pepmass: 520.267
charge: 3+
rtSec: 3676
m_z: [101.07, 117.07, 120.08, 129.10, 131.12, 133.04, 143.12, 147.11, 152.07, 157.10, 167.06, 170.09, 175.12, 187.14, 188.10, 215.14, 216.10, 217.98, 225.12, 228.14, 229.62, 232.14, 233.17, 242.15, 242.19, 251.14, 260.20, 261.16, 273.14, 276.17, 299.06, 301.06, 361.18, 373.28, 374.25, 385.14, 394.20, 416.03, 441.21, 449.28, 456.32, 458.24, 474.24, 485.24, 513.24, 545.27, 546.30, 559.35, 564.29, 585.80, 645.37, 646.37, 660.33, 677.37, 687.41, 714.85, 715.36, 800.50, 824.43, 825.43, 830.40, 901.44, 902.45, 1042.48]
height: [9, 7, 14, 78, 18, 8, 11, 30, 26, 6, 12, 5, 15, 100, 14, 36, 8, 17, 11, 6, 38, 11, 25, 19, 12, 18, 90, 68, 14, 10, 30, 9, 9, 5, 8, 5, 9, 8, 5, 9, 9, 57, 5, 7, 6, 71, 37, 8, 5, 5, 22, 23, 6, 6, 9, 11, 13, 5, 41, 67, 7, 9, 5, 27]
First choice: IQFKPDDGISPE(+57.02)R
Certainty: 75%
Measured neutral mass: 1557.779 Da
Peak labels:
- immonium Q, 101.07
- immonium F, 120.08
- y1+, 175.12
- b2-NH3+, 225.12
- y3++, 229.62
- b2+, 242.15
- y4++, 273.14
- y2+, 361.18
- int PDDG, 385.14
- y3-NH3+, 441.21
- y3+, 458.24
- y9-NH3++, 513.24
- y4+, 545.27
- y10++, 585.80
- y12-NH3++, 714.85
- y6+, 715.36
- y7+, 830.40
- b8+, 901.44
- y9+, 1042.48

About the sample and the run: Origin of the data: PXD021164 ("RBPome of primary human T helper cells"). The sample comes from Homo sapiens. Experimental condition: material: CD4+ T helper cells (TH0 culture); treatment: UV crosslinking; extract: oligo-dT RNA interactome capture eluate, RNase treated. Enzyme: trypsin. Fragment spectra were generated by HCD and measured on Q Exactive HF.